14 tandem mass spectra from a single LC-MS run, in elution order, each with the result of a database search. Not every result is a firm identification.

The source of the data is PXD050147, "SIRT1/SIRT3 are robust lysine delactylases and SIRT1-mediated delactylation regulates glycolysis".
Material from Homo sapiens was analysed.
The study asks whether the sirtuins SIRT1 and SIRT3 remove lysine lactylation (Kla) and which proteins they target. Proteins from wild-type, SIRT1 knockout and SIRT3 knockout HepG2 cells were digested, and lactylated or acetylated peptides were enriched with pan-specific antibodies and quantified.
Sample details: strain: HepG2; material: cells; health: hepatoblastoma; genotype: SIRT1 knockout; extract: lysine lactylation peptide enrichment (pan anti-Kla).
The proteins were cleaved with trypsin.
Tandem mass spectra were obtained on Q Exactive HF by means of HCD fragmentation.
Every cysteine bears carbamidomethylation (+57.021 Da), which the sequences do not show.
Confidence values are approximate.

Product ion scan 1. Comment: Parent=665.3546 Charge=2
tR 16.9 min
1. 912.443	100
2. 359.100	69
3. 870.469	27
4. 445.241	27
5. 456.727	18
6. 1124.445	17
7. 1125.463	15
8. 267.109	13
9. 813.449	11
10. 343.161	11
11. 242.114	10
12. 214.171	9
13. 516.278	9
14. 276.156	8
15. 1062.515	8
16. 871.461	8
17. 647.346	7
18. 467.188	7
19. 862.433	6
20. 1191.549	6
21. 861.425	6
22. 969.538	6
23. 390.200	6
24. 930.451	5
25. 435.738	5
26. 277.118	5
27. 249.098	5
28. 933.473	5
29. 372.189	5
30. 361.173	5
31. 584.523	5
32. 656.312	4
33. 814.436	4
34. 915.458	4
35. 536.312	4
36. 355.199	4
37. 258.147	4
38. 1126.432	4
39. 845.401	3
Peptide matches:
1. TSATVGPK[+72.0211]APSGGK [40%]
Peak identities:
242.114,b3-H2O
258.147,internal TVG
343.161,b4-H2O
355.199,internal GPK[+72.0211]
361.173,b4
435.738,y9++
445.241,y5
516.278,y6
813.449,y8
814.436,b8
870.469,y9
969.538,y10

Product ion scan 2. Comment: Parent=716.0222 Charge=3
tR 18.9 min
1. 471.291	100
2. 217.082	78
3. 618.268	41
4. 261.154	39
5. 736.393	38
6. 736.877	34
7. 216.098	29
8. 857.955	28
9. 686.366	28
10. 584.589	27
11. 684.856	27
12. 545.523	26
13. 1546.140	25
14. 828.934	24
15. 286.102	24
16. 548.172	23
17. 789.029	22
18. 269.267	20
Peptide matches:
1. SESQGNATK[+72.0211]NDDLNKPINK selected as M+1 [30%]
2. SESQGNATKNDDLNK[+72.0211]PINK selected as M+1 [10%]
Peak identities (best match):
216.098,internal SQ
217.082,b2
261.154,y2
286.102,b3-H2O
471.291,y4
736.393,y12++
828.934,y14++

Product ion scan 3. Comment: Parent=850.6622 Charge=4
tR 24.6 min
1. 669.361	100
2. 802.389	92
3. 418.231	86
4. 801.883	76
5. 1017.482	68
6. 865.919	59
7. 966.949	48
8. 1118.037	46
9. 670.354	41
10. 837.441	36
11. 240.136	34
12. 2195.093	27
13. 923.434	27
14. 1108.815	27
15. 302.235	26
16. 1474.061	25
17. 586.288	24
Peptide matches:
1. KTEAPAAPAAQETK[+72.0211]SDGAPASDSKPGSSEAAPSSK selected as M+1 [40%]
Peak identities:
240.136,internal APA
418.231,y4
586.288,internal PASDSK
669.361,b7
801.883,y17++
802.389,y17++ isotope
837.441,b9
865.919,y19++
923.434,y20++
966.949,y21++
1017.482,y11

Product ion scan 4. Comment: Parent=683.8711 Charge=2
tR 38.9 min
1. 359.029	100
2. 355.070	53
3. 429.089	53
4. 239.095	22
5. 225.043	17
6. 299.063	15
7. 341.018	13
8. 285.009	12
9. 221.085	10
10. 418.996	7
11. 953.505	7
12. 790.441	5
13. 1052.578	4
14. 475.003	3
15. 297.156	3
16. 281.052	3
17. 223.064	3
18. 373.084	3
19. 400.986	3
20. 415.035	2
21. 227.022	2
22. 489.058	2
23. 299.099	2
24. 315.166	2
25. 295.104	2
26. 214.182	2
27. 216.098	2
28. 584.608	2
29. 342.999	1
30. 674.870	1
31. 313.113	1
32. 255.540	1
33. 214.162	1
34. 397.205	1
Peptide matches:
1. QSVVYGGK[+72.0211]STIR [25%]
Peak identities:
216.098,b2
297.156,b3-H2O
315.166,b3
397.205,b4-NH3
674.870,precursor-H2O++
790.441,y7
953.505,y8
1052.578,y9

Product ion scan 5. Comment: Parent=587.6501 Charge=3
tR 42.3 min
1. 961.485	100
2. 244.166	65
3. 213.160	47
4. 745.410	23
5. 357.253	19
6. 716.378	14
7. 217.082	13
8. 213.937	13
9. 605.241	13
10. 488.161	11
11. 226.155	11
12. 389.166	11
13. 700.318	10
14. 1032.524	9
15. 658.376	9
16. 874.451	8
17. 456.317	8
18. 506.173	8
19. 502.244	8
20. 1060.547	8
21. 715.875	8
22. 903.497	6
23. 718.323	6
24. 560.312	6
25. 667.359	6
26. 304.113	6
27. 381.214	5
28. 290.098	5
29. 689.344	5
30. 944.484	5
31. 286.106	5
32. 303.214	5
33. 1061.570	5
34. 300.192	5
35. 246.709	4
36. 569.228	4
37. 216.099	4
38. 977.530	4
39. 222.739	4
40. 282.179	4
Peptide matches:
1. NTLPTK[+72.0211]ETIEQEKR selected as M+2 [40%]
Peak identities:
216.099,b2
303.214,y2
560.312,y4
667.359,y10++
689.344,y5
715.875,y11++
716.378,y11++ isotope
903.497,y7
1032.524,y8

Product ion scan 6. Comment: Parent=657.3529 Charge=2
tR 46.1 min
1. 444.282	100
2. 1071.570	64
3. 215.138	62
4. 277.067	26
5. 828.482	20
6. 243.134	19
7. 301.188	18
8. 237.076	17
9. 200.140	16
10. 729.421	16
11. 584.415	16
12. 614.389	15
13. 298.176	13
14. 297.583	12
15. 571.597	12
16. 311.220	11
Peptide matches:
1. LEGGEVDLK[+72.0211]GPK [40%]
Peak identities:
215.138,a2
243.134,b2
301.188,y3
614.389,y5
729.421,y6
828.482,y7
1071.570,y10

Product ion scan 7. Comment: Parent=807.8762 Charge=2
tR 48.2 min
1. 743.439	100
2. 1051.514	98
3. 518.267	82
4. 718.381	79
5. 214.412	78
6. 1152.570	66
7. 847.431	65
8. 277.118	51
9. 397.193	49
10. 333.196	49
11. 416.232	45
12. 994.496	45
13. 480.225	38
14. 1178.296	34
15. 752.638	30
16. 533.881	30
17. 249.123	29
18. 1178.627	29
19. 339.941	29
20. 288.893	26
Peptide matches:
1. GEFETGFEK[+72.0211]GGQTR [40%]
Peak identities:
249.123,internal EF-CO
277.118,internal EF
518.267,y5
718.381,y6
847.431,y7
994.496,y8
1051.514,y9
1152.570,y10

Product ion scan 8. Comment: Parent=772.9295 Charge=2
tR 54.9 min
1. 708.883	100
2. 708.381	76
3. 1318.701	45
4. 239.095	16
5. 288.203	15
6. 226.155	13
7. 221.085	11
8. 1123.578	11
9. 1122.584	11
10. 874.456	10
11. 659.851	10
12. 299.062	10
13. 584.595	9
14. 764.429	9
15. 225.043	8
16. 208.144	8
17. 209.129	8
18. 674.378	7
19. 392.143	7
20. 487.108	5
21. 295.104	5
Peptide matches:
1. KPPVTFAEK[+72.0211]GELR selected as M+1 [90%]
Peak identities:
208.144,b2-H2O
209.129,b2-NH3
226.155,b2
288.203,y2
659.851,y11++
674.378,y5
708.381,y12++
708.883,y12++ isotope
874.456,y7
1122.584,y9
1123.578,y9 isotope
1318.701,y11

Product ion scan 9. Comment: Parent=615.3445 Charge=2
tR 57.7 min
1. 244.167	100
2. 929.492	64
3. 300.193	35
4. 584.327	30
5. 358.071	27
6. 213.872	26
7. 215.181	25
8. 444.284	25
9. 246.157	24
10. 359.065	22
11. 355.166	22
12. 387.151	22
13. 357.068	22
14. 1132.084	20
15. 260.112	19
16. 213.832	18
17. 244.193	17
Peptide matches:
1. VK[+72.0211]GDVDVSLPK selected as M+1 [40%]
Peak identities:
244.167,y2
300.193,b2
387.151,internal GDVD
444.284,y4
929.492,y9

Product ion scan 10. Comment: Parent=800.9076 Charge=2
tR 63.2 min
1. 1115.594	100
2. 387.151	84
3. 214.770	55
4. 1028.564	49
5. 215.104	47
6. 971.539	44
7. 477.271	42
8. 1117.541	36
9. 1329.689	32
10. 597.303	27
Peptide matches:
1. GDVDVSGPK[+72.0211]LEGDIK [30%]
2. GDVDVSGPKLEGDIK[+72.0211] [5%]
Peak identities (best match):
215.104,internal DV
387.151,b4
477.271,y8-H2O++
971.539,y8
1028.564,y9
1115.594,y10
1329.689,y12

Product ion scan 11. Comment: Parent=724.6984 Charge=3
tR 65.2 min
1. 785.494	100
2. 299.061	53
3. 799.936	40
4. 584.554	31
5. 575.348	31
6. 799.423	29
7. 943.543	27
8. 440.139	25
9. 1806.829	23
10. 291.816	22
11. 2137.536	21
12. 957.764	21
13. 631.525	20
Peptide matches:
1. EDSGSVPSTGPSQGTPISLK[+72.0211]R [35%]
Peak identities:
575.348,y4
785.494,y6
799.423,y15++
943.543,y8

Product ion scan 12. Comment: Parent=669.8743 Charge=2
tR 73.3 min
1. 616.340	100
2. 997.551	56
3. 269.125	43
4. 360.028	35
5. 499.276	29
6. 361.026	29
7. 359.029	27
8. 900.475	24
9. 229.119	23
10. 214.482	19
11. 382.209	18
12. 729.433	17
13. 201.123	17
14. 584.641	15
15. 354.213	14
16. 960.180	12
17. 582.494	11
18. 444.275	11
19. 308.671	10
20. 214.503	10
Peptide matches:
1. LDLPGNLPGSK[+72.0211]R [40%]
Peak identities:
201.123,a2
229.119,b2
269.125,internal PGN
382.209,internal LPGN
499.276,y9++
616.340,y5
729.433,y6
900.475,y8
997.551,y9

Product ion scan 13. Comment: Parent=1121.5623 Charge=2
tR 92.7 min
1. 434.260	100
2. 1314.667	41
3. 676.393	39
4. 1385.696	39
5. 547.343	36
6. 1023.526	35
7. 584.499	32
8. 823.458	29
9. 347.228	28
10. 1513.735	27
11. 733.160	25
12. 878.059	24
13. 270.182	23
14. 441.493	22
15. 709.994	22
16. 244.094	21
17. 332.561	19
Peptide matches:
1. GIVDQSQQAYQEAFEISK[+72.0211]K selected as M+1 [75%]
Peak identities:
244.094,internal DQ
270.182,b3
347.228,y2
434.260,y3
547.343,y4
676.393,y5
823.458,y6
1023.526,y8
1314.667,y10
1385.696,y11
1513.735,y12

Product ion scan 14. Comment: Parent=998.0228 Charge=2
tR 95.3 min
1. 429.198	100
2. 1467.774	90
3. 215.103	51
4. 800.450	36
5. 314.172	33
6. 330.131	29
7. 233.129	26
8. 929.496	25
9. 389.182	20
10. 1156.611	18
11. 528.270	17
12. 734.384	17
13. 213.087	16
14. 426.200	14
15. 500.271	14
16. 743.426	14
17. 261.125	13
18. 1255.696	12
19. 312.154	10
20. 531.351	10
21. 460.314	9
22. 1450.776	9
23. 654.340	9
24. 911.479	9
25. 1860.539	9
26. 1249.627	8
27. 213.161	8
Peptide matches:
1. VDVDVPDVNIEGPDAK[+72.0211]LK [75%]
Peak identities:
213.087,internal PD
215.103,b2
312.154,internal DVP
314.172,b3
330.131,internal DVD
426.200,internal PDVN
429.198,b4
460.314,y3
500.271,a5
528.270,b5
531.351,y4
734.384,y13++
743.426,y6
800.450,y7
911.479,y8-H2O
929.496,y8
1156.611,y10
1255.696,y11
1467.774,y13